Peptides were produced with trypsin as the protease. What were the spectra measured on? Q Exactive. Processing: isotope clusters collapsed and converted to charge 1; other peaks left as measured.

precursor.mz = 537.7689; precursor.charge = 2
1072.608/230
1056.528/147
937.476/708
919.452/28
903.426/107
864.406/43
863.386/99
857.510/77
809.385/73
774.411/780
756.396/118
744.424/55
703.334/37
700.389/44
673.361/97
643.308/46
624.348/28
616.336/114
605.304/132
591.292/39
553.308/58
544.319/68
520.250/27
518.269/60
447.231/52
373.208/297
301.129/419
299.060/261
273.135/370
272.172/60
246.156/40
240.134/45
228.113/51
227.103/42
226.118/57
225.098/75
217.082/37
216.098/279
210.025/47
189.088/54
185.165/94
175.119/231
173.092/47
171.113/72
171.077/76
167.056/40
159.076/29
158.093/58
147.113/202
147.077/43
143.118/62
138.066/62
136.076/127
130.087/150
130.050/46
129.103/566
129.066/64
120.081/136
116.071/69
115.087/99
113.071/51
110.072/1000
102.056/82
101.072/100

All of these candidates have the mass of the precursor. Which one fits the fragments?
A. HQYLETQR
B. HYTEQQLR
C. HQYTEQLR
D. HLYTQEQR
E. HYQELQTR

Chosen: B (HYTEQQLR).

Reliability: very strong
Interpreted peaks:
175.119,y1 +R
544.319,y4 +QQL
673.361,y5 +E
774.411,y6 +T
937.476,y7 +Y
301.129,b2 +HY
158.093,y1-NH3
756.396,y6-H2O
919.452,y7-H2O
273.135,a2
101.072,imm. Q
102.056,imm. E
110.072,imm. H
136.076,imm. Y